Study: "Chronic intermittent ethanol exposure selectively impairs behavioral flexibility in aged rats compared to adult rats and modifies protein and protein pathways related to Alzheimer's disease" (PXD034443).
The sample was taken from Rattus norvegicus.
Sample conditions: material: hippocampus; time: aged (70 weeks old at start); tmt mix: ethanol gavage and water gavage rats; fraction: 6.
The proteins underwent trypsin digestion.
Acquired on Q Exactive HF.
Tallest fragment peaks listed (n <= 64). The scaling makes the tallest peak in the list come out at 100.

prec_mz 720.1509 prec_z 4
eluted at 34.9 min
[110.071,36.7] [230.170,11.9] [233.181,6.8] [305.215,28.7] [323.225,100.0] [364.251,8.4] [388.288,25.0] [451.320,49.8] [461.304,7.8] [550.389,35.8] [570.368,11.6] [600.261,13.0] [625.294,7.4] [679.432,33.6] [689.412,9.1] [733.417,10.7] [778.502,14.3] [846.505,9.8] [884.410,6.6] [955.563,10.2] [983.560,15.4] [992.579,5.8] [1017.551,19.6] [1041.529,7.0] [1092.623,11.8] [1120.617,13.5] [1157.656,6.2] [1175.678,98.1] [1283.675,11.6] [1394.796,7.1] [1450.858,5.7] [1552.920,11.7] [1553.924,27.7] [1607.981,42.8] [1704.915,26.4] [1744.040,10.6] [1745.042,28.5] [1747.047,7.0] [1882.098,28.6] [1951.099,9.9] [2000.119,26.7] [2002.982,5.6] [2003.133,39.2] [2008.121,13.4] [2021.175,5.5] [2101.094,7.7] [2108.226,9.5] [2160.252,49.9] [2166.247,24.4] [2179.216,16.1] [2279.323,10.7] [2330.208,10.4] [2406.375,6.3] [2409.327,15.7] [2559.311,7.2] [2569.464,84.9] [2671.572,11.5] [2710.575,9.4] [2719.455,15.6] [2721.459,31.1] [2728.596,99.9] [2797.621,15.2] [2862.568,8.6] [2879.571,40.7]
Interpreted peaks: y1 +K[TMTpro] = 451.32, y2 +V = 550.39, y3 +E = 679.43, y4 +V = 778.50, y11 = 1744.04, y14 +NIH = 2108.23, b3 +[TMTpro]-C[Trioxidation]GS = 600.26, b6 +LGN = 884.41, y9-NH3 = 1157.66, imm. H = 110.07, whole tag = 305.22
ID: [TMTpro]-C[Trioxidation]GSLGNIHHK[TMTpro]PGGGQVEVK[TMTpro]
Posterior probability: 40%
Alternatives: none close
Precursor neutral mass: 2876.574 Da